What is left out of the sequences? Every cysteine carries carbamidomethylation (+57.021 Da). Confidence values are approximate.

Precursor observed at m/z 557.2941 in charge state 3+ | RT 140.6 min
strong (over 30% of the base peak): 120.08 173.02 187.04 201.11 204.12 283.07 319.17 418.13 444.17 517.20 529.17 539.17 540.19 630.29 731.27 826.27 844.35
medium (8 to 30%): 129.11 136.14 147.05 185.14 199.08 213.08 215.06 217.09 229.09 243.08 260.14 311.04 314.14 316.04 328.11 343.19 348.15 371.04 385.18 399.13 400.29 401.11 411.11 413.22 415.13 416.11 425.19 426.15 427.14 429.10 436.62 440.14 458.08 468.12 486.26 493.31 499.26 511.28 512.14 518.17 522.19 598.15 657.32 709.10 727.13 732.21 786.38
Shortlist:
  AEFYSEVLTLVVDGK (prob. 0.50)
  AEFYSEVLTIVVDGK (prob. 0.50)
The I/L forms fit the peaks equally well.
Observed mass: 1668.860 Da
Fragment ions, assuming the first: 147.05 = y1+, 204.12 = y2+, 319.17 = y3+, 418.13 = y4+, 517.20 = y5+, 630.29 = y6+, 731.27 = y7+, 844.35 = y8+, 201.11 = b2+, 348.15 = b3+, 511.28 = b4+, 598.15 = b5+, 727.13 = b6+, 826.27 = b7+, 129.11 = y1-H2O+, 401.11 = y4-NH3+, 709.10 = b6-H2O+, 173.02 = a2+, 120.08 = imm(F), 136.14 = imm(Y), 518.17 = y5+ isotope, 732.21 = y7+ isotope

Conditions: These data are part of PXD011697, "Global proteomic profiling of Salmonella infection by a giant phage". Species: Salmonella phage SPN3US. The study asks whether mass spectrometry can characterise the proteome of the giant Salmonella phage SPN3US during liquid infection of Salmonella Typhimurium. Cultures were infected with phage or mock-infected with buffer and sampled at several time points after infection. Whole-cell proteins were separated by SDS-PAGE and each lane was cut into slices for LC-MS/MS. Experimental condition: material: cells; medium: M9CA medium with glucose. The digest was prepared with trypsin. Spectrometer: Orbitrap Fusion Lumos. The fragment scans are low resolution (about ±0.5 m/z).